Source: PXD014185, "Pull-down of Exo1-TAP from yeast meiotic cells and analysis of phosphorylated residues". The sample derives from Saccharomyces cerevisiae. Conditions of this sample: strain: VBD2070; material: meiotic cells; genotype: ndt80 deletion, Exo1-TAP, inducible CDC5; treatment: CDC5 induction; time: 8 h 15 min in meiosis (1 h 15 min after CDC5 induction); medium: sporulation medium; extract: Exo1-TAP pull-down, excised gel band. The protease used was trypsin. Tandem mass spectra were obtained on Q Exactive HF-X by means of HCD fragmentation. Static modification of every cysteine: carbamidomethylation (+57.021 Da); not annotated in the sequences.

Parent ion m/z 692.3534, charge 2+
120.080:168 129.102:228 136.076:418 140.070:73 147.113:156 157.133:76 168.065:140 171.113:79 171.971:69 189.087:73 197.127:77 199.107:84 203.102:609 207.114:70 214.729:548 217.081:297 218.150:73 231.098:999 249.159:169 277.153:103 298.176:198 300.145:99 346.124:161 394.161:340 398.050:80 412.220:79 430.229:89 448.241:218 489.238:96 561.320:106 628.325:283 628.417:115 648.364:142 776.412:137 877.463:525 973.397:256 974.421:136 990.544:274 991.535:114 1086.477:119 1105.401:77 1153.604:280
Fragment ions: y1 at 147.113; y2 at 218.150; y4 at 448.241; y5 at 561.320; y6 at 648.364; y7 at 776.412; y8 at 877.463; y9 at 990.544; y10 at 1153.604; b2 at 231.098; b3 at 394.161; y1-18 at 129.102; y4-18 at 430.229; b4-18 at 489.238; a2 at 203.102; int. YL-28 at 249.159; int. YL at 277.153; imm. Y at 136.076
Proposed peptide: TEYLTQSITEAK (very strong, 99%)
Chemical formula: C60H98N14O23
Precursor error: -0.5 ppm
Share of listed intensity explained: 59%
Bonds covered: 9 of 11
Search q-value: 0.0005
Precursor neutral mass: 1382.692 Da
Order not shown by the fragments: T1-E2, T9-E10